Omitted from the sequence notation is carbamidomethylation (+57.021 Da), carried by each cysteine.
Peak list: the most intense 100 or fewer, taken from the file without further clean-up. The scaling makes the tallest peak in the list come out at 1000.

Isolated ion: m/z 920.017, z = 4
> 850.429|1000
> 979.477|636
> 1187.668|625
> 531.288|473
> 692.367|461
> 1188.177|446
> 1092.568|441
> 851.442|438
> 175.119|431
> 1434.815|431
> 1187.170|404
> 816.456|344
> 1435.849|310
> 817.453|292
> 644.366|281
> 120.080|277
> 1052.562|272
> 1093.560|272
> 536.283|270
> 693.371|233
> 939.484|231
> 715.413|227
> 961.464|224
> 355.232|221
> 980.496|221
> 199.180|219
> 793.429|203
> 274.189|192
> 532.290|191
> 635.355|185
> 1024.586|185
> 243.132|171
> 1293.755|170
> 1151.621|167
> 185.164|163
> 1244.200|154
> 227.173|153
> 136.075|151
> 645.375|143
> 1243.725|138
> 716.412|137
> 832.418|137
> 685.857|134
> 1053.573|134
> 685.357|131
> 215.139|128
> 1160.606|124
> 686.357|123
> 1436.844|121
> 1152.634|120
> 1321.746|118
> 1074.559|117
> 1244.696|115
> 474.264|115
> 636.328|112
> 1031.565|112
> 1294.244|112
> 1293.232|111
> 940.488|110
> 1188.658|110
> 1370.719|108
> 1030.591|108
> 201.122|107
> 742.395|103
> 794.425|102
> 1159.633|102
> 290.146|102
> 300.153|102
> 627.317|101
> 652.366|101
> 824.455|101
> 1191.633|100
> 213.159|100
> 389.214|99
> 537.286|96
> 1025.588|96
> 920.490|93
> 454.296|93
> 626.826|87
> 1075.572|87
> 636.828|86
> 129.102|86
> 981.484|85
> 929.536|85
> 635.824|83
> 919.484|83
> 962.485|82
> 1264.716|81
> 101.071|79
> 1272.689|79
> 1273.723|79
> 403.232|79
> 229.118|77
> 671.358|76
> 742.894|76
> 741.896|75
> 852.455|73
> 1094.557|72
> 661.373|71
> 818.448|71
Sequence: IIQVVSNRNPSLLPWKELGIDIVIEGTGVFVDR
Probability: 0.99
Other contenders: -
Formula: C168H274N44O48
Explained intensity: 54%
Backbone bonds with an ion: 18 of 32
Stretches of unproven order: V5-N9, P10-L12, P14-D21
Identified fragments: 101.071 -> imm. Q; 120.080 -> imm. F; 175.119 -> y1; 185.164 -> internal IV-CO; 199.180 -> a2; 201.122 -> internal SL; 213.159 -> internal IV; 215.139 -> internal EL-CO; 227.173 -> b2; 229.118 -> internal ID; 243.132 -> internal EL; 290.146 -> y2; 300.153 -> internal ELG; 355.232 -> b3; 389.214 -> y3; 403.232 -> internal GVFV; 454.296 -> b4; 536.283 -> y4; 537.286 -> y4 isotope; 635.355 -> y5; 652.366 -> b12-H2O^2; 661.373 -> b12^2; 692.367 -> y6; 693.371 -> y6 isotope; 793.429 -> y7; 794.425 -> y7 isotope; 832.418 -> y8-H2O; 850.429 -> y8; 961.464 -> y9-H2O; 979.477 -> y9; 1024.586 -> b9; 1025.588 -> b9 isotope; 1074.559 -> y10-H2O; 1092.568 -> y10; 1187.170 -> b21^2; 1187.668 -> b21^2 isotope; 1188.177 -> b21^2 2nd isotope; 1191.633 -> y11; 1243.725 -> b22^2; 1293.232 -> b23^2; 1293.755 -> a12; 1321.746 -> b12; 1434.815 -> b13

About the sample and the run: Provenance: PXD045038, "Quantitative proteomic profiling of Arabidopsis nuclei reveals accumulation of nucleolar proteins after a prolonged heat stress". Taxonomy: Arabidopsis thaliana. Experimental condition: strain: Col-0; material: seedling nuclei; time: 15-day-old seedlings; medium: MS medium with 1% sucrose; extract: nuclear protein extract. The protease here was trypsin. The mass spectrometer was Q Exactive Plus.